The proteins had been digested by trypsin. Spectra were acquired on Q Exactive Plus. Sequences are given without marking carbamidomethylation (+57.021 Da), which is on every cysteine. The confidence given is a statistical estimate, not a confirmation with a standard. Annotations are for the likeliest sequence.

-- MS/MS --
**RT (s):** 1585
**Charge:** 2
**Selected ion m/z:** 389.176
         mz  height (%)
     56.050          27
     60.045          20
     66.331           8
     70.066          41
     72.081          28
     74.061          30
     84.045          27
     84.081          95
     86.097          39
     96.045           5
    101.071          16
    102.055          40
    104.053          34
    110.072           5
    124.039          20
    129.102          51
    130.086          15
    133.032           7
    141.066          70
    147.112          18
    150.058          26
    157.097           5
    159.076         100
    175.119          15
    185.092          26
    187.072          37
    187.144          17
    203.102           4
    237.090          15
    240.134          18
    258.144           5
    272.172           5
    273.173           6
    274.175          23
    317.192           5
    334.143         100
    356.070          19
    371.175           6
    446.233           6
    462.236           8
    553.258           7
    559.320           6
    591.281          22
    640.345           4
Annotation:
- imm(S), 60.045
- imm(P), 70.066
- imm(E-18), 84.045
- imm(K-17), 84.081
- imm(E), 102.055
- imm(M), 104.053
- y1, 150.058
- a2, 159.076
- b2, 187.072
- y2, 237.090
- y3, 334.143
- y4, 462.236
- y5, 591.281
What it could be: {"GEEKPSM": "98%"}
Modifications: none
Calculated monoisotopic mass: 776.3375 Da
Intensity explained: 52%
Bonds covered: 5 of 6
Peptide ends: one end was not made by the enzyme
Residues whose order the peaks leave open: G1-E2